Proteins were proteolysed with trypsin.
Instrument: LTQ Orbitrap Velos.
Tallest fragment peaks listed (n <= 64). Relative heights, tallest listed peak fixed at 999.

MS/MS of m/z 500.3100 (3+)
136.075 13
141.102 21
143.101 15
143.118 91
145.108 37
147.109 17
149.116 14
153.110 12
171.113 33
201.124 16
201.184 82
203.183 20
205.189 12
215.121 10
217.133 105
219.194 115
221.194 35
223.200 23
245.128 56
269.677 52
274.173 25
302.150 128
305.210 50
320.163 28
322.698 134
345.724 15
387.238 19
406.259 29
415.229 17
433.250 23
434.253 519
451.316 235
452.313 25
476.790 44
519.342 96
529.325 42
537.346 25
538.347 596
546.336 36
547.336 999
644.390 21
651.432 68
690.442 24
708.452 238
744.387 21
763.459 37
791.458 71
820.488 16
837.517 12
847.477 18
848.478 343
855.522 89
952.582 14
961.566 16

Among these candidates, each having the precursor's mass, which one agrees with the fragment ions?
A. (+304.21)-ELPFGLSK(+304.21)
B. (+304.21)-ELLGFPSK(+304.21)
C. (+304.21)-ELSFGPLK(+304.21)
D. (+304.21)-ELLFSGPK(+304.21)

The answer is A.

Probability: 0.99
Fragment matches: 451.316 (y1), 538.347 (y2), 269.677 (y2++), 651.432 (y3), 708.452 (y4), 855.522 (y5), 476.790 (y6++), 434.253 (b1), 547.336 (b2), 644.390 (b3), 791.458 (b4), 848.478 (b5), 961.566 (b6), 690.442 (y4-H2O), 345.724 (y4-H2O++), 837.517 (y5-H2O), 529.325 (b2-H2O), 406.259 (a1), 519.342 (a2), 763.459 (a4), 820.488 (a5), 143.118 (internal-GL-CO), 171.113 (internal-GL), 201.124 (internal-LS), 217.133 (internal-PF-CO), 245.128 (internal-PF), 302.150 (internal-PFG), 415.229 (internal-LPFG), 305.210 (intact tag)